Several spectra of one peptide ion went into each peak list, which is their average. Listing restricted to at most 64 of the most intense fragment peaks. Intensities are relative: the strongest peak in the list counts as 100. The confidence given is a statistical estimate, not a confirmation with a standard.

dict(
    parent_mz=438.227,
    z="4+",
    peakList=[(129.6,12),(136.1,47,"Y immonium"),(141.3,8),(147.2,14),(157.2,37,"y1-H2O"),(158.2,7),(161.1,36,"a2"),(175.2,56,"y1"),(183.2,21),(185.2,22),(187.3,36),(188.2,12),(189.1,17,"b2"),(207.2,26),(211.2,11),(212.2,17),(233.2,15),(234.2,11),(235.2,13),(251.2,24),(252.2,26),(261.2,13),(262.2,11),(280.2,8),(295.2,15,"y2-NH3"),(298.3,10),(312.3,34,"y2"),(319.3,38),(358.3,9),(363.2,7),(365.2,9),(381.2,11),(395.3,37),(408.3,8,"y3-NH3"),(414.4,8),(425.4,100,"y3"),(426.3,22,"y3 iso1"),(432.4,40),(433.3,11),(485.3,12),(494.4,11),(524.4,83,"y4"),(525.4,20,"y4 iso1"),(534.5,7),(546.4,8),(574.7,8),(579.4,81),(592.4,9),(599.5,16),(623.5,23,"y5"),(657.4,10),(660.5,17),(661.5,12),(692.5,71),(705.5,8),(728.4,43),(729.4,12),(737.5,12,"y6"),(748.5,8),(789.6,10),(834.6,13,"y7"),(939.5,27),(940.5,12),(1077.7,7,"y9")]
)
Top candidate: GMAYLHNEPNVVIHR (very high)
Elemental formula: C77H120N24O21S; Monoisotopic mass: 1748.8781 Da; Cleavages seen: 9 of 14

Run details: The sample was prepared from Zea mays. Ion dissociation was performed by HCD. Expect fragment mass errors of up to 0.5 m/z.